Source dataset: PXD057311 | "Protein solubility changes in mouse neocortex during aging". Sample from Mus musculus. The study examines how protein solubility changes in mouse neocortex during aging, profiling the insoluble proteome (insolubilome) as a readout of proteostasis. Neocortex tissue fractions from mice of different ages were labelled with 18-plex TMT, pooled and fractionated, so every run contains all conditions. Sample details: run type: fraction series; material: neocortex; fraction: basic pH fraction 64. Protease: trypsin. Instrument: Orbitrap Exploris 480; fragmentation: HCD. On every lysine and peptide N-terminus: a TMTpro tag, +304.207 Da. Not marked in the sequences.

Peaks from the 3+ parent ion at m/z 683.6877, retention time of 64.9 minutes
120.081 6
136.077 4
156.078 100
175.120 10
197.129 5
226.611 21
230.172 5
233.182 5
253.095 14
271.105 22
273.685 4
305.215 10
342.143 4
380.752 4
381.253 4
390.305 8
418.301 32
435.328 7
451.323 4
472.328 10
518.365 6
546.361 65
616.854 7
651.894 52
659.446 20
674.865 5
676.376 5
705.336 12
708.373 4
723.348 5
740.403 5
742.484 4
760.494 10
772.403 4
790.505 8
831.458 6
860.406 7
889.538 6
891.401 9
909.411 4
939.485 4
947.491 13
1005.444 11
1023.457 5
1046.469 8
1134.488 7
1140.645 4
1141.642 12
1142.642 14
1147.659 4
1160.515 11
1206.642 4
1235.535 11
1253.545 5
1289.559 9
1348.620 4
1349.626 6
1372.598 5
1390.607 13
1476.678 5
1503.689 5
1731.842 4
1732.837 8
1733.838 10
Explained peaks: 156.078 is y1 | 271.105 is y2 | 342.143 is y3 | 860.406 is y7 | 1046.469 is y9 | 1160.515 is y10 | 1289.559 is y11 | 1390.607 is y12 | 1503.689 is y13 | 418.301 is b1 | 546.361 is b2 | 659.446 is b3 | 760.494 is b4 | 889.538 is b5 | 947.491 is b14 2+ | 253.095 is y2-H2O | 1372.598 is y12-H2O | 742.484 is b4-H2O | 390.305 is a1 | 518.365 is a2 | 120.081 is imm F | 305.215 is tag ion
Sequence: LQITENGEFRNTADH, 99%
Mods: only the fixed ones
Monoisotopic mass: 2048.0248 Da
Mass error: +8.0 ppm
Neutral mass: 2048.041 Da
Order taken from the database: G7-E8, F9-T12